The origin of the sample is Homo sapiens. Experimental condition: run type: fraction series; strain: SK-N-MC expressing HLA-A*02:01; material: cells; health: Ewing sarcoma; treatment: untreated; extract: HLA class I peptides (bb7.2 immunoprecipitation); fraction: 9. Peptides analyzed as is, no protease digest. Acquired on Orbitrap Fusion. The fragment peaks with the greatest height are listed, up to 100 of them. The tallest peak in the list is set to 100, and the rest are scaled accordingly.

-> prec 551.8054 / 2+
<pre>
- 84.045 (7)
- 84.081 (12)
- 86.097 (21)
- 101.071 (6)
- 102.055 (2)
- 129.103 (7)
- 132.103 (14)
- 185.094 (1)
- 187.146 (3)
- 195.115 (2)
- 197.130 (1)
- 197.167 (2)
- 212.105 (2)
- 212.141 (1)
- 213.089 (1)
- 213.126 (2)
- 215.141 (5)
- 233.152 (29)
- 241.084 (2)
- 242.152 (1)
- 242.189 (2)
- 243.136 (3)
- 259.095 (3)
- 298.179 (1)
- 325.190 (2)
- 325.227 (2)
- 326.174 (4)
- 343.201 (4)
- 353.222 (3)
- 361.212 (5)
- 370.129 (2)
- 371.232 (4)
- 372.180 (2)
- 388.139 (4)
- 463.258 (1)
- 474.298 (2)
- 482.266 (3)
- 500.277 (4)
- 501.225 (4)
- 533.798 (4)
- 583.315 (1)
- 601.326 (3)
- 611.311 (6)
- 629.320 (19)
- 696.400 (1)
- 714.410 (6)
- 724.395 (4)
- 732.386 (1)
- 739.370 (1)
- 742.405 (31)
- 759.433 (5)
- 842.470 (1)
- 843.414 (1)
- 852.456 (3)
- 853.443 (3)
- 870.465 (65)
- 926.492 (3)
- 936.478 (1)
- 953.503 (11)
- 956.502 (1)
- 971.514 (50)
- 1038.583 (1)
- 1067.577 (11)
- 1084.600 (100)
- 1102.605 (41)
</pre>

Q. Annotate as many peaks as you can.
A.
Imm-E-H2O: 84.045
Imm-K-NH3: 84.081
Imm-L/I: 86.097
Imm-Q: 101.071
Imm-E: 102.055
y(1)+: 132.103
y(2)-H2O+: 215.141
y(2)+: 233.152
int. EE-H2O: 241.084
int. IQ: 242.152
b(2)+: 242.189
int. LE: 243.136
int. EE: 259.095
y(3)-H2O+: 343.201
b(3)-H2O+: 353.222
y(3)+: 361.212
int. EEE-H2O: 370.129
b(3)+: 371.232
int. LEE: 372.180
int. EEE: 388.139
y(4)+: 474.298
b(4)-H2O+: 482.266
b(4)+: 500.277
int. LEEE: 501.225
a(5)+: 601.326
b(5)-H2O+: 611.311
b(5)+: 629.320
a(6)+: 714.410
b(6)-H2O+: 724.395
y(6)+: 732.386
b(6)+: 742.405
a(7)+: 842.470
y(7)-H2O+: 843.414
b(7)-H2O+: 852.456
b(7)-NH3+: 853.443
b(7)+: 870.465
b(8)-H2O+: 953.503
y(8)-H2O+: 956.502
b(8)+: 971.514
precursor+: 1102.605

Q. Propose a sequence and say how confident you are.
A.
1. KLEEEIQTL	99%

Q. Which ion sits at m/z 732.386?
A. The identity of the m/z 732.386 peak is y(6)+: the last 6 residues (EEIQTL), charge 1+.

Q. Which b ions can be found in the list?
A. b2, b3, b4, b5, b6, b7 and b8.